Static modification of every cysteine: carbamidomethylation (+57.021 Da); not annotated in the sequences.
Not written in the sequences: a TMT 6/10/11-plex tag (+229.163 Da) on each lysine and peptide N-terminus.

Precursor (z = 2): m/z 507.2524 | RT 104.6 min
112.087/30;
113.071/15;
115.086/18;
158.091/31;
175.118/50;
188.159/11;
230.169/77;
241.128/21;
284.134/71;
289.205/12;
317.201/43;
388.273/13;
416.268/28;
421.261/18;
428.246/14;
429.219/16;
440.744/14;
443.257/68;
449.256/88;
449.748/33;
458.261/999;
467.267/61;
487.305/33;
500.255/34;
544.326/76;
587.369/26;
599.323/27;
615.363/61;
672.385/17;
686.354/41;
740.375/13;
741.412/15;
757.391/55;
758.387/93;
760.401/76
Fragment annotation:
m/z 175.118: y1
m/z 317.201: b1
m/z 416.268: b2
m/z 487.305: b3
m/z 544.326: b4
m/z 615.363: b5
m/z 672.385: b6
m/z 158.091: y1-NH3
m/z 429.219: y5-H3PO4
m/z 500.255: y6-H3PO4
m/z 599.323: y7-H3PO4
m/z 741.412: b7-H3PO4
m/z 289.205: a1
m/z 388.273: a2
m/z 587.369: a5
m/z 458.261: prec-H3PO4(2+)
m/z 112.087: immonium R-NH3
m/z 230.169: cleaved tag
Candidate: SVAGAGS(ph)R (very high, 99%)
Modifications: phosphorylation on S7
Calculated mass: 1012.4906 Da
Precursor mass error: -0.3 ppm
Bond coverage: 7 of 7
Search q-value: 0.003
From protein: Uncharacterized protein (CHLRE_01g025400v5, A0A2K3E6E5)
Protein positions: 1451-1458
Observed mass: 1012.490 Da

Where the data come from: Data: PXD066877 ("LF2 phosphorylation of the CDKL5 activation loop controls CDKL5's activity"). The origin of the sample is Chlamydomonas reinhardtii. Sample conditions: method: TMT 6-plex, Q Exactive Plus. The protease used was trypsin. Ions fragmented via HCD.